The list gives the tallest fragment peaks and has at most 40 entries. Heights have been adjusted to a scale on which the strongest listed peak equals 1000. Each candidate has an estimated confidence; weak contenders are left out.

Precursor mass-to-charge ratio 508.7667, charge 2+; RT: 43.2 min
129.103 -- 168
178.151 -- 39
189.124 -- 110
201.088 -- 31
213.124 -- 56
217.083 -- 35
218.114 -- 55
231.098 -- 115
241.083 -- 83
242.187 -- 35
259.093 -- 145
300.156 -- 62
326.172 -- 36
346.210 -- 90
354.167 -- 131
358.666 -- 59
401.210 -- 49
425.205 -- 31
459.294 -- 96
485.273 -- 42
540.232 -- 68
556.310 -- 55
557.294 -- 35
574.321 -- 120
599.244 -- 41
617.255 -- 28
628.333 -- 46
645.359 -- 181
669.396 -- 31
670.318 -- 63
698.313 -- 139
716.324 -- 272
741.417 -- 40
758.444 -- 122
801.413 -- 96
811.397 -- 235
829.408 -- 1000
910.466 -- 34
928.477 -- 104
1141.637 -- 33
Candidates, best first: {"EELADIKQA": "very strong"}
Calculated mass: 1015.5186 Da
Matched intensity: 37%
Bonds covered: 6 of 8
Protein: DnaJ homolog subfamily C member 9 (DNAJC9, Q8WXX5)
Protein positions: 125-133
Species: Homo sapiens
Stretches of unproven order: Q8-A9
Fragment annotation:
y2-17	201.09
y2	218.11
a2	231.10
b2-18	241.08
b2	259.09
internal-LAD	300.16
y3	346.21
b3-18	354.17
b4-18	425.21
y4	459.29
internal-DIKQ	485.27
b5-18	540.23
y5-18	556.31
y5-17	557.29
y5	574.32
y6-17	628.33
y6	645.36
y7-17	741.42
y7	758.44

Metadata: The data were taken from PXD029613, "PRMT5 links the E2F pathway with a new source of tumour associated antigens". Sample organism: Homo sapiens. The sample: strain: HCT116; material: colon cancer cells. Enzyme field: none; sample not digested. Instrument = Orbitrap Fusion Lumos.